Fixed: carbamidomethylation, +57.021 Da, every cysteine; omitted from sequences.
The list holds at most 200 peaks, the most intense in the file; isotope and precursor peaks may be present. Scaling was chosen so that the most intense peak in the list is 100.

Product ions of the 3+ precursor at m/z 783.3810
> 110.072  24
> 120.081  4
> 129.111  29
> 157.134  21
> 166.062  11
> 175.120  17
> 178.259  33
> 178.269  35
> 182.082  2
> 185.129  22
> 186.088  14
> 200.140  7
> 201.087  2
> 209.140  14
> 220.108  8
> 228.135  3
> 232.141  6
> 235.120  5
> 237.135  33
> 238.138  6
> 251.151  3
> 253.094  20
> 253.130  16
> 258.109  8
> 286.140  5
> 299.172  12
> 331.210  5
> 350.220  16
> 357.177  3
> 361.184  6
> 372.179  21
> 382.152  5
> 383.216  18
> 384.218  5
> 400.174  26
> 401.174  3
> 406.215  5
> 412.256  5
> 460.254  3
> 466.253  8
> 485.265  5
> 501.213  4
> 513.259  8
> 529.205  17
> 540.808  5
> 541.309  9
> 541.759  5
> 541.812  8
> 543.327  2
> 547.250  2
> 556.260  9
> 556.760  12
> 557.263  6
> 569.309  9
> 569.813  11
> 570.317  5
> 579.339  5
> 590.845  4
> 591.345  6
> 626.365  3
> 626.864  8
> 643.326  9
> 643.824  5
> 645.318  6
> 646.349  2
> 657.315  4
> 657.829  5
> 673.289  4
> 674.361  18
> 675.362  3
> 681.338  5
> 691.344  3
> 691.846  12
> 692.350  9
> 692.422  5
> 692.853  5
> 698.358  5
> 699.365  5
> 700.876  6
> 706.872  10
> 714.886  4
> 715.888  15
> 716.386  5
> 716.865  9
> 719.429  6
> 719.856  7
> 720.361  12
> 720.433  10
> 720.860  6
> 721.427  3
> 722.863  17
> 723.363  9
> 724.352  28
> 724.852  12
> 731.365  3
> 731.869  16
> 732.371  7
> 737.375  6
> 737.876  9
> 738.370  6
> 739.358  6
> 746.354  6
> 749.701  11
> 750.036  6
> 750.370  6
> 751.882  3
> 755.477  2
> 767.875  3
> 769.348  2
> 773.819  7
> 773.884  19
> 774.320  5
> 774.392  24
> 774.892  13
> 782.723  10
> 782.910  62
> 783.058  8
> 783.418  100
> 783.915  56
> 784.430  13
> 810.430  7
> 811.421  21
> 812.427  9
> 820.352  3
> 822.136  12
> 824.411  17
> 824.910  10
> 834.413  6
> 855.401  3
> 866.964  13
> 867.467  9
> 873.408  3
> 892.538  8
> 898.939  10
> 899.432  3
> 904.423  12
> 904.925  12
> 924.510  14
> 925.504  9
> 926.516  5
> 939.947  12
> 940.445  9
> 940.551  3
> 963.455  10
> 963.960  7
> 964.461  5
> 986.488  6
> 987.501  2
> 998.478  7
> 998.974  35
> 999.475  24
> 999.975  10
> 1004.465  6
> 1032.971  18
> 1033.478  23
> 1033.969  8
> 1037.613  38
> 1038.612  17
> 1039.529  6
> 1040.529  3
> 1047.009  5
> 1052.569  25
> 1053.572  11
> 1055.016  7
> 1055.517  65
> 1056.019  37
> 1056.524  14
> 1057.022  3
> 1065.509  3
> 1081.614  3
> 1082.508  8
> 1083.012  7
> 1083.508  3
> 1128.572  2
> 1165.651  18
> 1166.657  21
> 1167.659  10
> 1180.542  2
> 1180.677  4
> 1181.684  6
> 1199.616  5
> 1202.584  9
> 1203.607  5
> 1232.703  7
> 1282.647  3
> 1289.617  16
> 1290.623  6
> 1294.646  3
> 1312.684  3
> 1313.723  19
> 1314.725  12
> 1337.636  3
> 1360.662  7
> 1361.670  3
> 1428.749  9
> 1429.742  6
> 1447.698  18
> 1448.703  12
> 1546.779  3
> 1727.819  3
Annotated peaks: 175.12 (y1), 674.36 (y6), 811.42 (y7), 406.22 (y7++), 924.51 (y8), 1039.53 (y9), 1202.58 (y10), 1289.62 (y11), 645.32 (y11++), 1360.66 (y12), 1447.70 (y13), 724.35 (y13++), 1546.78 (y14), 773.88 (y14++), 824.41 (y15++), 904.42 (y16++), 939.95 (y17++), 1004.47 (y18++), 1032.97 (y19++), 1082.51 (y20++), 185.13 (b2), 157.13 (a2), 258.11 (internal GEA), 286.14 (internal VGE), 357.18 (internal VGEA), 110.07 (H immonium), 675.36 (y6 M+1), 724.85 (y13++ M+1), 774.39 (y14++ M+1), 774.89 (y14++ M+2), 812.43 (y7 M+1), 824.91 (y15++ M+1), 904.93 (y16++ M+1), 940.45 (y17++ M+1), 1033.48 (y19++ M+1), 1040.53 (y9 M+1), 1083.01 (y20++ M+1), 1083.51 (y20++ M+2), 1290.62 (y11 M+1), 1361.67 (y12 M+1), 1448.70 (y13 M+1)
Matches:
#1 ALVGEACTVSASYDLHGNVTQR (0.99)
Elemental formula: C98H158N30O35S; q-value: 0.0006; Taxon: Rhizobium etli

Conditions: Organism(s): Rhizobium etli CFN 42. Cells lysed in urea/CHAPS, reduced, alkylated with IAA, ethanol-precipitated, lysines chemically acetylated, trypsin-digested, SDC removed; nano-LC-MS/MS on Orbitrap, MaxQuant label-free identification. Sample details: strain: CFN42; material: free-living cells; setting: free-living culture; time: 6 h growth; medium: minimal medium with ammonium chloride and succinate. Digestion was done with trypsin. Measured on LTQ (HCD).